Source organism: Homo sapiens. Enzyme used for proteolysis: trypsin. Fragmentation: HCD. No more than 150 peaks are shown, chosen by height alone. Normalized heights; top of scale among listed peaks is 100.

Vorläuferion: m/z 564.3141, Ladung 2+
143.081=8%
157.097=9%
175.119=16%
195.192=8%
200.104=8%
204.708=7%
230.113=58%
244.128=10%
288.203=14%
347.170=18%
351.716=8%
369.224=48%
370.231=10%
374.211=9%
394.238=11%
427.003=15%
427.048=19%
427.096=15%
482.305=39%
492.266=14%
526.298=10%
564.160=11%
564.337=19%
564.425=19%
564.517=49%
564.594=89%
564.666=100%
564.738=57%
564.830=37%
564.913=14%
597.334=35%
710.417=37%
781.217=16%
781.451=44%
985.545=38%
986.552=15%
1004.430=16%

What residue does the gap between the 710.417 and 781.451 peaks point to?
The match is alanine (A): gap 71.034, residue mass 71.037.

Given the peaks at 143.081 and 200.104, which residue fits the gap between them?
That is a gap of 57.023, so it matches glycine (G) (residue mass 57.021).

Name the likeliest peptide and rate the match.
(carb)-VGFALDLPPR - high, 99%

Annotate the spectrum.
143.081 b1 | 175.119 y1 | 200.104 b2 | 347.170 b3 | 369.224 y3 | 370.231 y3 isotope | 482.305 y4 | 597.334 y5 | 710.417 y6 | 781.451 y7 | 985.545 y9 | 986.552 y9 isotope

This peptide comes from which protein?
WW domain-binding protein 11 (WBP11, Q9Y2W2), residues 219 to 228.

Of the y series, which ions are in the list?
y1, y3, y4, y5, y6, y7 and y9.

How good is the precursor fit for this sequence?
The deviation from the calculated m/z of 564.3140 is +0.1 ppm.

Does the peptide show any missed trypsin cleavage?
The peptide contains none.